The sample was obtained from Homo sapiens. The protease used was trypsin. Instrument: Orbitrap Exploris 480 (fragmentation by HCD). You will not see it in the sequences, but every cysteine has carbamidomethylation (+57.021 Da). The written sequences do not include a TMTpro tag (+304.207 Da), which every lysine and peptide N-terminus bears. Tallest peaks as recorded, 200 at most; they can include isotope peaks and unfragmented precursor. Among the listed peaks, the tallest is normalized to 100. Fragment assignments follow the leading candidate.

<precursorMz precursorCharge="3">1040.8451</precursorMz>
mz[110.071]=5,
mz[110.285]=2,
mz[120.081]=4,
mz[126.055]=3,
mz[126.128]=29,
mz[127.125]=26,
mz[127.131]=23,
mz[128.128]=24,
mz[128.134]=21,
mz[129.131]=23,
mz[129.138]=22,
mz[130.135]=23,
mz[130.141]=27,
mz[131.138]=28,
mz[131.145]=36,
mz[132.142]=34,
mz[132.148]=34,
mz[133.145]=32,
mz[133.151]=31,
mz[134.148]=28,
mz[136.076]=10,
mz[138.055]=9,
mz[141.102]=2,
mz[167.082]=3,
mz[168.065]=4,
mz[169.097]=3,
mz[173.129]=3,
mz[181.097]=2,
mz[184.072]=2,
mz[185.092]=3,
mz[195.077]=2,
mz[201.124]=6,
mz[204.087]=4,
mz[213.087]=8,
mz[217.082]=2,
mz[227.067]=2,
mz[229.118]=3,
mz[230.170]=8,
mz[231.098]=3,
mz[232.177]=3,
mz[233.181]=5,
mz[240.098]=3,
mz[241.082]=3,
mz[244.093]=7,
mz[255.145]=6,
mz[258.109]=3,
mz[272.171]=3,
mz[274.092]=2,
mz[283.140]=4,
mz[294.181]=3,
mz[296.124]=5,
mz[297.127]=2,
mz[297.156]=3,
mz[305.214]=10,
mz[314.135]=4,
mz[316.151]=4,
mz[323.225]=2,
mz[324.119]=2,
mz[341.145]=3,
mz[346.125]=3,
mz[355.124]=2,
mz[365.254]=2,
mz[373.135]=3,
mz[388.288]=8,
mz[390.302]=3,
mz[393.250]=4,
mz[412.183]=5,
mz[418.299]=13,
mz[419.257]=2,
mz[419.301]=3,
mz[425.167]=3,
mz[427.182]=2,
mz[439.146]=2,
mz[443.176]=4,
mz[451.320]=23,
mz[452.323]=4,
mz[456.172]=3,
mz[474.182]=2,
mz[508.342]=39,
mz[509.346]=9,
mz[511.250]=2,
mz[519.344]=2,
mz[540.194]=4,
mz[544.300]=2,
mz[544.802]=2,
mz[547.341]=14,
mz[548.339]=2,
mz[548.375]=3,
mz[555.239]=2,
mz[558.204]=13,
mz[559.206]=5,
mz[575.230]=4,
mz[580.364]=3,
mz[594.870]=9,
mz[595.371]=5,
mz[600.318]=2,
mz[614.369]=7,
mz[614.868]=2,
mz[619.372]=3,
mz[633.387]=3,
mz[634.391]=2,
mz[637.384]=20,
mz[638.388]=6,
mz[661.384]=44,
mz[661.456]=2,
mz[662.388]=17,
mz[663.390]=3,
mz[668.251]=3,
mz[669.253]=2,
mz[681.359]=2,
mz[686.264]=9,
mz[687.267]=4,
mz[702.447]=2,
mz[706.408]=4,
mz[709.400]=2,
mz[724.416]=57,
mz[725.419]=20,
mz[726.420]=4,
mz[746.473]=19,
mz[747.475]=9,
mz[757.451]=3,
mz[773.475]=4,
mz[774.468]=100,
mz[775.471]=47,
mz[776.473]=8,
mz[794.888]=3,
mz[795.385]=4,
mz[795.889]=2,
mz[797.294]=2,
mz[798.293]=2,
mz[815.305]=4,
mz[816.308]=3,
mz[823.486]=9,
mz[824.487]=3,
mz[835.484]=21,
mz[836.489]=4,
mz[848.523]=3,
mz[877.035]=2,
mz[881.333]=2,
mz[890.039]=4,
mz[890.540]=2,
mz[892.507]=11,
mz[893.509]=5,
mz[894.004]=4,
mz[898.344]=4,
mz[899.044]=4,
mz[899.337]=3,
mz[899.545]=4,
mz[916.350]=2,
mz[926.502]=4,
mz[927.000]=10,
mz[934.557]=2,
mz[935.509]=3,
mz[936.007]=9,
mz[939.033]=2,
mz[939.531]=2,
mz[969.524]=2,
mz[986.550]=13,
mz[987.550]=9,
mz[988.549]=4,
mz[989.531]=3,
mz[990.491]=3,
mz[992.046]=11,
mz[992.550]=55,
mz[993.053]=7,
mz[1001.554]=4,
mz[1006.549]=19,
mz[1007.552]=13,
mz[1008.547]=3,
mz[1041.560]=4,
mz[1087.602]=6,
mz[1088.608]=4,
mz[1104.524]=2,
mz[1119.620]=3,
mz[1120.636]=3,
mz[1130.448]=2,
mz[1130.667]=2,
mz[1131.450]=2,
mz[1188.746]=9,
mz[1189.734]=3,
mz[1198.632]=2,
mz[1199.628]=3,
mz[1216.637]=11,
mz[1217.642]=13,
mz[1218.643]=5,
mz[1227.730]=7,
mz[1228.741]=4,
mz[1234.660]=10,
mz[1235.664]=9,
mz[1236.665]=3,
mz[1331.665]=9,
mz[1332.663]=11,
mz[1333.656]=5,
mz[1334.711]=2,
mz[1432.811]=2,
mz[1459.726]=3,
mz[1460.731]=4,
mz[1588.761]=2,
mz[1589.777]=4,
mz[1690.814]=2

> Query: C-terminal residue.
Lysine (K)

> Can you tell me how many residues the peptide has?
It has 22 residues.

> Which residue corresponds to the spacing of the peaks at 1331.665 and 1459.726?
Observed 128.061, residue mass 128.059, matched to glutamine (Q).

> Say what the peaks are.
y1 = 451.320 | y2 = 508.342 | y3 = 637.384 | y4 = 724.416 | y5 = 823.486 | y6 = 990.491 | y7 = 1104.524 | b1 = 418.299 | b2 = 547.341 | b3 = 661.384 | b4 = 774.468 | b6 = 986.550 | b7 = 1087.602 | b8 = 1216.637 | b9 = 1331.665 | b10 = 1459.726 | b11 = 1588.761 | y3-H2O = 619.372 | y4-H2O = 706.408 | y6-H3PO4 = 892.507 | y7-H3PO4 = 1006.549 | y9-H3PO4 = 1234.660 | b6-NH3 = 969.524 | b8-H2O = 1198.632 | a1 = 390.302 | a2 = 519.344 | a3 = 633.387 | a4 = 746.473 | internal TV-CO = 173.129 | internal PD-CO = 185.092 | internal TV = 201.124 | internal PD = 213.087 | internal DT = 217.082 | internal DI = 229.118 | internal TE = 231.098 | internal QE-H2O = 240.098 | internal EN = 244.093 | internal QE = 258.109 | internal PDT-H2O = 296.124 | internal PDT = 314.135 | internal TVD = 316.151 | internal DTE = 346.125 | internal EDQ-H2O = 355.124 | internal EDQ = 373.135 | internal PDTE = 443.176 | internal TEDQ = 474.182 | internal PDTED = 558.204 | internal PDTEDQ = 686.264 | cleaved tag = 305.214 | tag reporter = 126.128 | tag reporter = 127.125 | tag reporter = 127.131 | tag reporter = 128.128 | tag reporter = 128.134 | tag reporter = 129.131 | tag reporter = 129.138 | tag reporter = 130.135 | tag reporter = 130.141 | tag reporter = 131.138 | tag reporter = 131.145 | tag reporter = 132.142 | tag reporter = 132.148 | tag reporter = 133.145 | tag reporter = 133.151 | tag reporter = 134.148 | internal PDT-H2O isotope = 297.127 | b1 isotope = 419.301 | y1 isotope = 452.323 | y2 isotope = 509.346 | b2 isotope = 548.339 | internal PDTED isotope = 559.206 | a3 isotope = 634.391 | y3 isotope = 638.388 | b3 isotope = 662.388 | b3 2nd isotope = 663.390 | internal PDTEDQ isotope = 687.267 | y4 isotope = 725.419 | y4 2nd isotope = 726.420 | a4 isotope = 747.475 | b4 isotope = 775.471 | b4 2nd isotope = 776.473 | y5 isotope = 824.487 | y6-H3PO4 isotope = 893.509 | b6 isotope = 987.550 | b6 2nd isotope = 988.549 | y7-H3PO4 isotope = 1007.552 | y7-H3PO4 2nd isotope = 1008.547 | b7 isotope = 1088.608 | b8 isotope = 1217.642 | b8 2nd isotope = 1218.643 | y9-H3PO4 isotope = 1235.664 | y9-H3PO4 2nd isotope = 1236.665 | b9 isotope = 1332.663 | b9 2nd isotope = 1333.656 | b10 isotope = 1460.731

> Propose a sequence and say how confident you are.
- LENLPDTEDQETVDINS(+79.97)VSEGK (confidence 0.99)

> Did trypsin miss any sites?
Missed cleavages: none.

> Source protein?
STE20-like serine/threonine-protein kinase (SLK, Q9H2G2), residues 430 to 451.

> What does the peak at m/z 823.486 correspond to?
The peak at m/z 823.486 is assigned to y5, which represents the last 5 residues (VSEGK), charge 1+.

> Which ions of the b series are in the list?
b1, b2, b3, b4, b6, b7, b8, b9, b10 and b11.